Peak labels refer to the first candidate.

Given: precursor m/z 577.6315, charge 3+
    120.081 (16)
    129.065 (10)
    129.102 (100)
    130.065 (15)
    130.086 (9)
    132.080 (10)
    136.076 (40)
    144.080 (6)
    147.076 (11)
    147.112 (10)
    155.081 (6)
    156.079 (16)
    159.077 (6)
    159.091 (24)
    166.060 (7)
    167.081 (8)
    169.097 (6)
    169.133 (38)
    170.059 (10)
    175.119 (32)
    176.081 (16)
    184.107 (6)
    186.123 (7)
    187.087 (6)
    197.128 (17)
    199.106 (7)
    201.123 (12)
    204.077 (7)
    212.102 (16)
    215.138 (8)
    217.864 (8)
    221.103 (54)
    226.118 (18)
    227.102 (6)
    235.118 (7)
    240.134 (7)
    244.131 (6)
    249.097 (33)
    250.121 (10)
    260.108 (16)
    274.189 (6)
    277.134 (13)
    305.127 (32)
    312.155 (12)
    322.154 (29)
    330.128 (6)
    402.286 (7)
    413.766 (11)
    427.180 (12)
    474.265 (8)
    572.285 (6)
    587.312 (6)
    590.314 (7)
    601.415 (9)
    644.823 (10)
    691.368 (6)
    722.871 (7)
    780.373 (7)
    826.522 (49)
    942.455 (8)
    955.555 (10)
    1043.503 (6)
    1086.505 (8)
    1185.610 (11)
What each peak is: {"175.119": "y1 +R", "274.189": "y2 +V", "402.286": "y3 +K", "601.415": "y5 +AK", "826.522": "y7 +PQ", "413.766": "y7^2", "955.555": "y8 +E", "1185.610": "y10 +DD", "691.368": "y12^2 +PV", "322.154": "a2", "312.155": "internal PVD", "330.128": "internal VDD", "427.180": "internal PVDD", "136.076": "imm(Y)", "159.091": "imm(W)"}
Peptide: WYPVDDEPQAKKVR
How sure: 0.99
Elemental formula: C79H119N21O23
Mass error: -3.5 ppm
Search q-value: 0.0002
Observed mass: 1729.873 Da
Order taken from the database: W1-Y2, P3-V4, P8-Q9, A10-K11

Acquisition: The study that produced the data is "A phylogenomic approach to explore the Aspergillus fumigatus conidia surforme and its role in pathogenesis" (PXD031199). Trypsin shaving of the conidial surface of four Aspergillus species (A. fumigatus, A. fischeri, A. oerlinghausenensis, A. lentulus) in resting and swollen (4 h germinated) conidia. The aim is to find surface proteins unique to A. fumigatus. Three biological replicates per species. Experimental condition: material: conidial surface peptides (trypsin shaving); medium: potato dextrose agar. The proteins were cleaved with trypsin. Measured on Q Exactive HF.